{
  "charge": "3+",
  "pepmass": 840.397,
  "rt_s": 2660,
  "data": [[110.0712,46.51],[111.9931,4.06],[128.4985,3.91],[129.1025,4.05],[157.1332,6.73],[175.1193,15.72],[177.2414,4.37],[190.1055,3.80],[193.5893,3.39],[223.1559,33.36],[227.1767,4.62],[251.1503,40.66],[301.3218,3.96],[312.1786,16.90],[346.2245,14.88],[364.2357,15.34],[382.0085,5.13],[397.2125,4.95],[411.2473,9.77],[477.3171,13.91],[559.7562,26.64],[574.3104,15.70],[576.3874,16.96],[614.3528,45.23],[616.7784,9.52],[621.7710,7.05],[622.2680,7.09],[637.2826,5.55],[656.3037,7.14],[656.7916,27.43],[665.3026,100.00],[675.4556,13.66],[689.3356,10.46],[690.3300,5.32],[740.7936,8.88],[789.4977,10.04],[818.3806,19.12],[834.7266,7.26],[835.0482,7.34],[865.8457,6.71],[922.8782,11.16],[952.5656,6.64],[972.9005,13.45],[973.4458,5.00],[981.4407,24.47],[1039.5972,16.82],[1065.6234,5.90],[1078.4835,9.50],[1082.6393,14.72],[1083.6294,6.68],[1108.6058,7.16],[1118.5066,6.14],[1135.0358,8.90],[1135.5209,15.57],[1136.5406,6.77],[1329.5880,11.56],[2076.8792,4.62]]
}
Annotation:
175.1193,y1 +R
312.1786,y2 +H
411.2473,y3 +V
574.3104,y4 +Y
689.3356,y5 +D
818.3806,y6 +E
981.4407,y7 +Y
1118.5066,y8 +H
559.7562,y8^2+
616.7784,y9^2+ +N
1329.5880,y10 +P
665.3026,y10^2+
740.7936,y11^2+ +C(triox)
865.8457,y13^2+ +YS
922.8782,y14^2+ +N
1078.4835,y17^2+ +LVV
1135.0358,y18^2+ +I
251.1503,b2 +HL
364.2357,b3 +I
477.3171,b4 +L
576.3874,b5 +V
675.4556,b6 +V
789.4977,b7 +N
952.5656,b8 +Y
1039.5972,b9 +S
973.4458,b16^2+
656.3037,y10-H2O^2+
656.7916,y10-NH3^2+
346.2245,b3-H2O
223.1559,a2
834.7266,parent-NH3^3+
227.1767,int LI
110.0712,imm. H
Likeliest peptide: HLILVVNYSC(triox)PNHYEDYVHR
Estimated probability: 90%
Other possibilities: none found
Formula: C112H163N31O34S; Theoretical neutral mass: 2518.1699 Da; Backbone bonds with an ion: 18 of 19; Protein's organism: Homo sapiens

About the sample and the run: Organism(s): Homo sapiens. Recorded for this sample: material: cell lysate affinity pull-down. The protease used was trypsin. Recorded with HCD fragmentation (instrument: Q Exactive Plus).